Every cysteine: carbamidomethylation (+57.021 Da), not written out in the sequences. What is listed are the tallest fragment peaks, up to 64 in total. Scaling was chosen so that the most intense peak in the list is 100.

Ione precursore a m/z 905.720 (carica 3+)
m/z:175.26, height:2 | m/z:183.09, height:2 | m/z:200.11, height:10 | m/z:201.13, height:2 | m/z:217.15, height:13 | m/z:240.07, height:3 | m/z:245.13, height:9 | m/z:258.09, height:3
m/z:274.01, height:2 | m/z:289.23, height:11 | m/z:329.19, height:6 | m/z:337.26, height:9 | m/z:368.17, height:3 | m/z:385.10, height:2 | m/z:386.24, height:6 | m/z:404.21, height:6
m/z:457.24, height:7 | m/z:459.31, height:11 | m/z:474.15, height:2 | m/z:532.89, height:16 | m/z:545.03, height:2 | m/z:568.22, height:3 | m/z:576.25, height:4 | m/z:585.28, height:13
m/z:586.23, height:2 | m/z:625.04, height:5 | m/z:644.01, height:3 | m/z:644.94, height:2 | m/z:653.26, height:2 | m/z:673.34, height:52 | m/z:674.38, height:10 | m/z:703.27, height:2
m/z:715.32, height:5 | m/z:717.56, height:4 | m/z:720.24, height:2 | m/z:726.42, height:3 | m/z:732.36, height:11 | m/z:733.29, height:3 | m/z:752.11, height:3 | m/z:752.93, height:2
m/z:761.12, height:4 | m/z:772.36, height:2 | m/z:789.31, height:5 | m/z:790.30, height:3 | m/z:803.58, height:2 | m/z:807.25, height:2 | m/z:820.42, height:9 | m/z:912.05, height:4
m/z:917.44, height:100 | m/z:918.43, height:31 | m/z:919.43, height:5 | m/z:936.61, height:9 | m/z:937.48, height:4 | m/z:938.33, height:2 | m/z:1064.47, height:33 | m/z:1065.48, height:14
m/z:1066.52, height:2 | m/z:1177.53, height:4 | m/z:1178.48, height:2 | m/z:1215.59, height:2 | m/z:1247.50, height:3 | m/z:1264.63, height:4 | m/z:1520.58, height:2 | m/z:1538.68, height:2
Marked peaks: -
Interpretation: not identified
Measured neutral mass: 2714.138 Da

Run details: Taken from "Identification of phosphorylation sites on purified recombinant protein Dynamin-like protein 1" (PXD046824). The sample material stems from Homo sapiens. The study asks whether the mitochondrial fission GTPase Drp1 is phosphorylated at S579 by ERK2 kinase. Purified recombinant wild-type Drp1 or an S600D phosphomimetic mutant was phosphorylated in vitro by ERK2 and analysed by mass spectrometry to identify phosphorylation sites. Sample conditions: material: purified recombinant Drp1 protein; extract: in-gel trypsin digest. Instrument used: Orbitrap Fusion. Fragment m/z values are accurate only to about 0.5.